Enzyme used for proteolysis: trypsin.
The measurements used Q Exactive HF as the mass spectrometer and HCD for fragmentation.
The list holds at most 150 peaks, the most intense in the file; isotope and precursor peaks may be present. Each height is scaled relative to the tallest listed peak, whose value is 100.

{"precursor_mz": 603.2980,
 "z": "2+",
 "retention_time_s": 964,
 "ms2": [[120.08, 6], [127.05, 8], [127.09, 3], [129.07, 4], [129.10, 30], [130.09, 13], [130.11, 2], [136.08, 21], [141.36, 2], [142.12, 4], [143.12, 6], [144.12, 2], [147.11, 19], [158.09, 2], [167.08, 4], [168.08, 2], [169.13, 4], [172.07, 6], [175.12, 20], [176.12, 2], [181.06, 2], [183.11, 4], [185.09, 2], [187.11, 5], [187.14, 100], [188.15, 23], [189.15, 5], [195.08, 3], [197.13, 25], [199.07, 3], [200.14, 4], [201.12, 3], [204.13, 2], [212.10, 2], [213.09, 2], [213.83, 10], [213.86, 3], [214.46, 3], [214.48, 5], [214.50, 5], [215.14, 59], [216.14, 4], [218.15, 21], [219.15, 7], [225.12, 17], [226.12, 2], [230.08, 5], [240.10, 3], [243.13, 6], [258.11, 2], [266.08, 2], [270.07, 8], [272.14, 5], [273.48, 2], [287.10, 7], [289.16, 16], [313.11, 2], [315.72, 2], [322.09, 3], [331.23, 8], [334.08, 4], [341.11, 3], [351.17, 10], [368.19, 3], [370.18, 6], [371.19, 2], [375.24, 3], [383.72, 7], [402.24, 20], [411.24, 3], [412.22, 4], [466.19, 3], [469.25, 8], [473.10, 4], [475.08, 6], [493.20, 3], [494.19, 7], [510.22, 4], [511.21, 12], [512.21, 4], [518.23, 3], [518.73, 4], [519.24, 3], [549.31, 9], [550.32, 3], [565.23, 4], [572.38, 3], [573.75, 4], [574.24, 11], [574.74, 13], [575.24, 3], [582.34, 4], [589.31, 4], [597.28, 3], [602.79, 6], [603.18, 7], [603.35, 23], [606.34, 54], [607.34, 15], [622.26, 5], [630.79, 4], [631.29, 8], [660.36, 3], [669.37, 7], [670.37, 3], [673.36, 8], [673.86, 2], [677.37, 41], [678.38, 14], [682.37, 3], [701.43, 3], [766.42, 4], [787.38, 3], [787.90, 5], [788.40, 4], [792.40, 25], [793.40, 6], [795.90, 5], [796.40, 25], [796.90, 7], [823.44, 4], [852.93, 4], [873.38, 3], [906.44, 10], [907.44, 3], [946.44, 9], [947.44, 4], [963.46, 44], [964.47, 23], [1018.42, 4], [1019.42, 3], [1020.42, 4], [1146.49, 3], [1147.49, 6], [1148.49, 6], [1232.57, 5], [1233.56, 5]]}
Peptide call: ELGNDAGFINR
Estimated probability: 0.99
Next best: none
Mods: none
Monoisotopic mass: 1204.5836 Da
Share of listed intensity explained: 38%
Interpreted peaks:
215.14,a2
606.34,y5
963.46,y9
677.37,y6
792.40,y7
964.47,y9+i
402.24,y3
175.12,y1
225.12,b2-H2O
289.16,y2
607.34,y5+i
678.38,y6+i
511.21,b5-H2O
906.44,y8
549.31,y4
946.44,y9-NH3
287.10,internal GND
793.40,y7+i
120.08,immonium F
243.13,b2
272.14,y2-NH3
216.14,a2+i
512.21,b5-H2O+i
947.44,y9-NH3+i
589.31,y5-NH3
550.32,y4+i
907.44,y8+i
176.12,y1+i
158.09,y1-NH3